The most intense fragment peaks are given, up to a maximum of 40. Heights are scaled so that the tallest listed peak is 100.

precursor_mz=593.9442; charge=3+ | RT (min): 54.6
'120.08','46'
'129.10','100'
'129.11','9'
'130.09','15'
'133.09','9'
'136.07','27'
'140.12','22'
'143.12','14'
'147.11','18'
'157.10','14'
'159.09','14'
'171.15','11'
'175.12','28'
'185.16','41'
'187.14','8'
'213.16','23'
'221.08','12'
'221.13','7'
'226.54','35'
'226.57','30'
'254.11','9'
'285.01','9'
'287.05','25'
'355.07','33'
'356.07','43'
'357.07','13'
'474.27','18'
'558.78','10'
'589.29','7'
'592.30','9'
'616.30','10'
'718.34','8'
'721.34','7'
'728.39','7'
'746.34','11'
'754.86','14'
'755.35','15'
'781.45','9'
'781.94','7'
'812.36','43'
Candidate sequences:
  GVDNYDRELEDAIDR, probability 99%
Modified residues: none | Theoretical neutral mass: 1778.8071 Da | Precursor mass error: +2.0 ppm | Cleavages seen: 8 of 14 | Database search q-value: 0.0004
Peak labels: 175.12: y1 +R, 474.27: y4 +AID, 589.29: y5 +D, 718.34: y6 +E, 558.78: y9(2+) +REL, 616.30: y10(2+) +D, 754.86: y12(2+) +NY, 812.36: y13(2+) +D, 157.10: b2 +GV, 746.34: y12-NH3(2+), 254.11: b3-H2O, 129.10: a2, 129.11: imm(R), 136.07: imm(Y)

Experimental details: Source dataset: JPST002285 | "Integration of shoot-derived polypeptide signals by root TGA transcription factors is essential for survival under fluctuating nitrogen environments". Sample organism: Arabidopsis thaliana. Proteolytic enzyme: trypsin. Peptides were fragmented with HCD and the spectra were recorded on Orbitrap Exploris 480.